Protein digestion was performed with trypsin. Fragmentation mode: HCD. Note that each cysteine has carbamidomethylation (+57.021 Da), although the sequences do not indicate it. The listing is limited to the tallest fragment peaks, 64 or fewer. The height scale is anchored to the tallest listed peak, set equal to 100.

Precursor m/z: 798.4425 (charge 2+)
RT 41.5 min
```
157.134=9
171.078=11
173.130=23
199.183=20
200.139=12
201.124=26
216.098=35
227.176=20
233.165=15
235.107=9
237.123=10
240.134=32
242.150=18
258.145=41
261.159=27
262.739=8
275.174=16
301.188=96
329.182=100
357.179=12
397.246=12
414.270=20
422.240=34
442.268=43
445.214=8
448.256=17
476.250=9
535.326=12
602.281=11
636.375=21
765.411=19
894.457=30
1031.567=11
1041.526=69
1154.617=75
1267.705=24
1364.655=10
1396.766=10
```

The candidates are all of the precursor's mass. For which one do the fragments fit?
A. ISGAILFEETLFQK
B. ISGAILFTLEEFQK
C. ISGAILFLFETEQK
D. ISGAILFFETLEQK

Option A.

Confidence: 99%
Fragment matches: 173.13 a2 | 199.18 int(IL-CO) | 201.12 b2 | 216.10 int(SGA) | 227.18 int(IL) | 233.17 int(LF-CO) | 240.13 b3-H2O | 242.15 int(GAI) | 258.15 b3 | 261.16 int(LF) | 275.17 y2 | 301.19 a4 | 329.18 b4 | 414.27 a5 | 422.24 y3 | 442.27 b5 | 535.33 y4 | 636.38 y5 | 765.41 y6 | 894.46 y7 | 1041.53 y8 | 1154.62 y9 | 1267.71 y10